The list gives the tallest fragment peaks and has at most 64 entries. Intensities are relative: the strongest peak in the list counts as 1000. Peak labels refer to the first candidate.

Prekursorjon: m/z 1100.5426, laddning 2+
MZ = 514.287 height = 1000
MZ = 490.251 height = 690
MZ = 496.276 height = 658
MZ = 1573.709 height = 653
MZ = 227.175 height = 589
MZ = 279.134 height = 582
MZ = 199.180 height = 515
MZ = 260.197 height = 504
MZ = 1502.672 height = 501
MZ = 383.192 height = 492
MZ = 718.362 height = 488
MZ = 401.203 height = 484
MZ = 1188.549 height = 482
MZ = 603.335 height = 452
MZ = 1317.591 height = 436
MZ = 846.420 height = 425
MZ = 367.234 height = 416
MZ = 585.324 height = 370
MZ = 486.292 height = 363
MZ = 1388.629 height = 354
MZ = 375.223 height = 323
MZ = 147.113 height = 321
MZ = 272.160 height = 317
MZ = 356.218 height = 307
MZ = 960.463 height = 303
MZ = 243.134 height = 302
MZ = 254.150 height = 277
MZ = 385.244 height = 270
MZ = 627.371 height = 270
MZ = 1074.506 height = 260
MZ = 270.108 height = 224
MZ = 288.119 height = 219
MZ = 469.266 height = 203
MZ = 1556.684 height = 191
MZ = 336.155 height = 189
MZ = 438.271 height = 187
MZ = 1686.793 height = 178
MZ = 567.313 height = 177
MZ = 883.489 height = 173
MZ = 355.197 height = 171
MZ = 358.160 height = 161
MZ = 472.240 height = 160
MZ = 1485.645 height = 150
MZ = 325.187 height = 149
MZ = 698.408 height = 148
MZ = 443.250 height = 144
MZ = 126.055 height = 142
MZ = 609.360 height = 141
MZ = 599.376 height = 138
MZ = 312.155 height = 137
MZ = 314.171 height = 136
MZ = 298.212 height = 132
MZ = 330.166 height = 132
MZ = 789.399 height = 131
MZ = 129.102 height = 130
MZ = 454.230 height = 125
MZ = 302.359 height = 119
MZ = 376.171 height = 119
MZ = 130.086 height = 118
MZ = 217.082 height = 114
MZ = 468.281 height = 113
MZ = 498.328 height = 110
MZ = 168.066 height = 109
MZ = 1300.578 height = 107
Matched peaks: b5 (514.287), y4 (490.251), b5-H2O (496.276), y15 (1573.709), b2 (227.175), a2 (199.180), y2 (260.197), y14 (1502.672), y6 (718.362), LESA internal (401.203), y11 (1188.549), y5 (603.335), y12 (1317.591), y8 (846.420), y5-H2O (585.324), a5 (486.292), y13 (1388.629), y3 (375.223), y1 (147.113), SAI internal (272.160), b3 (356.218), y9 (960.463), LE internal (243.134), SAI-H2O internal (254.150), b6 (627.371), y10 (1074.506), ESA-H2O internal (270.108), ESA internal (288.119), y15-NH3 (1556.684), y16 (1686.793), b9 (883.489), y4-H2O (472.240), y14-NH3 (1485.645), b7 (698.408), b4 (443.250), b6-H2O (609.360), a6 (599.376), LES-H2O internal (312.155), LES internal (330.166), y7 (789.399), y1-H2O (129.102), y1-NH3 (130.086), ES internal (217.082)
Peptide: LLESAIANAENNNGADIDDLK [99%]
Modified residues: none
Molecular formula: C91H150N26O37
Calculated monoisotopic mass: 2199.0655 Da
Precursor mass error: +2.3 ppm
Cleavages seen: 19 of 20
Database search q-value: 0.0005
From protein: Large ribosomal subunit protein uL22 (rplV, Q5ZYN8)
Species: Legionella pneumophila
Observed mass: 2199.071 Da
Residues the ladder does not order: none

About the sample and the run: The sample is from Legionella pneumophila. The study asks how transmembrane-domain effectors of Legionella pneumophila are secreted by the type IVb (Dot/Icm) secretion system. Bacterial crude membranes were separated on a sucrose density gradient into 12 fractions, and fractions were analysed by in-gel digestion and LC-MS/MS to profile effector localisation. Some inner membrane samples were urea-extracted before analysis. The protein sample was treated with trypsin for digestion. Fragmentation by HCD; spectra measured on Q Exactive.